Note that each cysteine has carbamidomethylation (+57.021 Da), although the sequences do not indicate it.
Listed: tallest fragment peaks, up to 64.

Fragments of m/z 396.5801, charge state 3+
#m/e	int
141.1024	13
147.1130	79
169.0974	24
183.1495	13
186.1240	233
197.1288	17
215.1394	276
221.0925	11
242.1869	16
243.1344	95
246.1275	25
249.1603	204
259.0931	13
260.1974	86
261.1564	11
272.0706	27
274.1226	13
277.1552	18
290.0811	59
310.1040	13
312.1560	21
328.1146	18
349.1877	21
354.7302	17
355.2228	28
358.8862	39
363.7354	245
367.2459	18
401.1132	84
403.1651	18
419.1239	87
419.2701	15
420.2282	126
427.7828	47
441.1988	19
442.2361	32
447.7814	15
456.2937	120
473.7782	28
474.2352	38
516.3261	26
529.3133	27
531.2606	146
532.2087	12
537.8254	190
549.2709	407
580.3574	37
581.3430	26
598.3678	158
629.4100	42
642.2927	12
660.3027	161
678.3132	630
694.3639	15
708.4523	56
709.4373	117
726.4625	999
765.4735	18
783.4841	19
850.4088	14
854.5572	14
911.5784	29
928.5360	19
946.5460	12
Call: LYGKPIRVNK, 99%
PTMs: none; Chemical formula: C55H94N16O13; Monoisotopic mass: 1186.7186 Da; Precursor mass error: -0.1 ppm; Cleavages seen: 8 of 9; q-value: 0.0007; Precursor neutral mass: 1186.718 Da; Order not fixed by the main ion series: R7-V8
Marked peaks: y1 = 147.1130, GK internal = 186.1240, YG internal = 221.0925, a2 = 249.1603, y2 = 261.1564, b2 = 277.1552, YGK internal = 349.1877, y6-NH3²⁺ = 355.2228, y9³⁺ = 358.8862, y6²⁺ = 363.7354, PIR internal = 367.2459, y7-NH3²⁺ = 419.2701, y7²⁺ = 427.7828, y8-NH3²⁺ = 447.7814, y8²⁺ = 456.2937, y4 = 516.3261, y9-NH3²⁺ = 529.3133, y9²⁺ = 537.8254, PIRVN internal = 580.3574, y5 = 629.4100, y6-NH3 = 709.4373, y6 = 726.4625, y7 = 854.5572, y8 = 911.5784

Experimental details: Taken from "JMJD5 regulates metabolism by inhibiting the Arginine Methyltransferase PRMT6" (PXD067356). The study covers Homo sapiens and Mus musculus. Cleavage enzyme: trypsin. The spectra come from Orbitrap Fusion Lumos, and fragmentation was by HCD.